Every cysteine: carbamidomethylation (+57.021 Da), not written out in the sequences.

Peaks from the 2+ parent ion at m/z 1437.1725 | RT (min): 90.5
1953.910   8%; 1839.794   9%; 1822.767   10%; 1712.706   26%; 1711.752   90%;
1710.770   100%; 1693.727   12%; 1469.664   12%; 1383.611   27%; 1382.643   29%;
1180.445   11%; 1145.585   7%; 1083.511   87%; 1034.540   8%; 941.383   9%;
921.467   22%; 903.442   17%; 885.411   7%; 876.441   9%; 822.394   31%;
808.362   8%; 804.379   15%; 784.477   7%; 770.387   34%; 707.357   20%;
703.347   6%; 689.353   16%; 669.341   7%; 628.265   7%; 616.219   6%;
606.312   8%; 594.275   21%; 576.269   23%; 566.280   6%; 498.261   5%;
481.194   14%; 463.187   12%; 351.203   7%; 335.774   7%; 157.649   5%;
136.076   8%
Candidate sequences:
- TDYTLLDVLEPGSSPSDPTDTGNFGFK: 0.99
Modifications: none; Theoretical neutral mass: 2872.3291 Da; Share of listed intensity explained: 69%; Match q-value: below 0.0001; From protein: Gasdermin-A (GSDMA, Q96QA5); Residues: 56-82; Taxon: Homo sapiens; Precursor neutral mass: 2872.330 Da; Residues the ladder does not order: T1-T4, P11-S13, P15-D17, P18-T19, G22-F24, G25-K27
Ions assigned: 136.076: immonium Y, 351.203: y3, 463.187: b4-H2O, 481.194: b4, 566.280: a5, 576.269: b5-H2O, 594.275: b5, 669.341: y6, 689.353: b6-H2O, 707.357: b6, 770.387: y7, 804.379: b7-H2O, 822.394: b7, 885.411: y8, 903.442: b8-H2O, 921.467: b8, 1034.540: b9, 1083.511: y10, 1145.585: b10-H2O, 1382.643: y13, 1469.664: y14, 1693.727: y17-NH3, 1710.770: y17, 1822.767: y18-NH3, 1839.794: y18

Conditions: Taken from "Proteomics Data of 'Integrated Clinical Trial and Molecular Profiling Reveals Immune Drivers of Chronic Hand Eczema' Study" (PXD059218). The sample comes from Homo sapiens. Sample conditions: material: skin. The enzyme used for digestion was trypsin. Instrument: Orbitrap Exploris 480 (fragmentation by HCD).